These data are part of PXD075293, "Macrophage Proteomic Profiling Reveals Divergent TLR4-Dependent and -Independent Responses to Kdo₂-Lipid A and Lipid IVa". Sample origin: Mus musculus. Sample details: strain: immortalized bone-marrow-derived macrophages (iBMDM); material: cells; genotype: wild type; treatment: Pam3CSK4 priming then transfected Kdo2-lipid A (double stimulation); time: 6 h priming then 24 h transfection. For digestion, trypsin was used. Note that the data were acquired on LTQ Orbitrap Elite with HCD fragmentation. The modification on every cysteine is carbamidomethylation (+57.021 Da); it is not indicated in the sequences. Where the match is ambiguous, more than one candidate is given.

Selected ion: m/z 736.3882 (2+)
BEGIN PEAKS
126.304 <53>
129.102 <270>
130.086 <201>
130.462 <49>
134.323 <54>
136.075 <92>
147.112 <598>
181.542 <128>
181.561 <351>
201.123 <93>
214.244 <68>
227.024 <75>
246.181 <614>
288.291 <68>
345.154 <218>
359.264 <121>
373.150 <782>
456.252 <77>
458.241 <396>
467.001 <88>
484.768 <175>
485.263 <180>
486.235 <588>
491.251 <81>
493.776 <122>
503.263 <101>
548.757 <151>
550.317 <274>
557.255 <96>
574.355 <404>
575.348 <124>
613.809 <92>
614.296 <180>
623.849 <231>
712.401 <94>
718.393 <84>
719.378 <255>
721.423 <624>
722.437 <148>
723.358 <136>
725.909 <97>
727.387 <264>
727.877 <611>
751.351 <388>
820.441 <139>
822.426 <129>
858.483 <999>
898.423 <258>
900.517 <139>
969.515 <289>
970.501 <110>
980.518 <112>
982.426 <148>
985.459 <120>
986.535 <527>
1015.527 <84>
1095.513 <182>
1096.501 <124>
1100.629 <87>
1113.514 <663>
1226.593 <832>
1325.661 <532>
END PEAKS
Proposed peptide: (pyro)-QNFIQHFSQIVK
Conf.: firm, 99%
Close rivals: none
Calculated monoisotopic mass: 1470.7619 Da
Error: -0.1 ppm
Intensity explained: 77%
Bonds covered: 10 of 11
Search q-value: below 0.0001
Precursor neutral mass: 1470.762 Da
Ion assignments:
mz,ion
147.112,y1 +K
246.181,y2 +V
359.264,y3 +I
574.355,y5 +SQ
721.423,y6 +F
858.483,y7 +H
986.535,y8 +Q
493.776,y8(2+)
550.317,y9(2+) +I
623.849,y10(2+) +F
373.150,b3 +(pyro)-QNF
486.235,b4 +I
614.296,b5 +Q
751.351,b6 +H
898.423,b7 +F
985.459,b8 +S
1113.514,b9 +Q
557.255,b9(2+)
1226.593,b10 +I
1325.661,b11 +V
129.102,y1-H2O
130.086,y1-NH3
969.515,y8-NH3
484.768,y8-H2O(2+)
485.263,y8-NH3(2+)
345.154,a3
458.241,a4
723.358,a6
727.387,p-H2O(2+)
727.877,p-NH3(2+)
503.263,int. NFIQ